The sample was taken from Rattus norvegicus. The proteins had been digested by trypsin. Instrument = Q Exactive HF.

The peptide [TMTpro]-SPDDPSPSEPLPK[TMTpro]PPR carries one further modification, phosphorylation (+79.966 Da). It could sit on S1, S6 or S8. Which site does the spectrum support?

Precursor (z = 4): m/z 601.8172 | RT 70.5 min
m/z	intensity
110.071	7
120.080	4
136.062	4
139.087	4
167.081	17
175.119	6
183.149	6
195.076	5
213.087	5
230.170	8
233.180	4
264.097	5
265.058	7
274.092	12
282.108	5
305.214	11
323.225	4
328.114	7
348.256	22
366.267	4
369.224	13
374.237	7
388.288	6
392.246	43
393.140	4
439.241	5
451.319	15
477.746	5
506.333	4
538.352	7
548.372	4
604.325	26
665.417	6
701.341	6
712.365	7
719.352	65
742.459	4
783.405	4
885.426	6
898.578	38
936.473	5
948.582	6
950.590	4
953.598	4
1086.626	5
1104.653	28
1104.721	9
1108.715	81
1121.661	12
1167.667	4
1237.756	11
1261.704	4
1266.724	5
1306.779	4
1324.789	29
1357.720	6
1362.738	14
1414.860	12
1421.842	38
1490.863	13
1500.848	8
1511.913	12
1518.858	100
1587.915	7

Answer: S6 ([TMTpro]-SPDDPS[Phospho]PSEPLPK[TMTpro]PPR). The assignment to S6 agrees with y_9 at 1324.789 and y_10 at 1421.842, while the assignment to S8 does not. S6, not S1, is consistent with b_1 at 392.246, b_3 at 604.325 and b_4 at 719.352.

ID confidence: very high, 99%
Fragment annotation: 175.119 (y_1), 369.224 (y_3), 898.578 (y_5), 506.333 (y_6²⁺), 1108.715 (y_7), 1237.756 (y_8), 1324.789 (y_9), 1421.842 (y_10), 392.246 (b_1), 604.325 (b_3), 719.352 (b_4), 1306.779 (y_9-H2O), 1490.863 (y_11-H3PO4), 1587.915 (y_12-H3PO4), 701.341 (b_4-H2O), 885.426 (b_6-H3PO4), 213.087 (int. PD), 265.058 (int. PS[Phospho]), 328.114 (int. PDD), 305.214 (tag ion)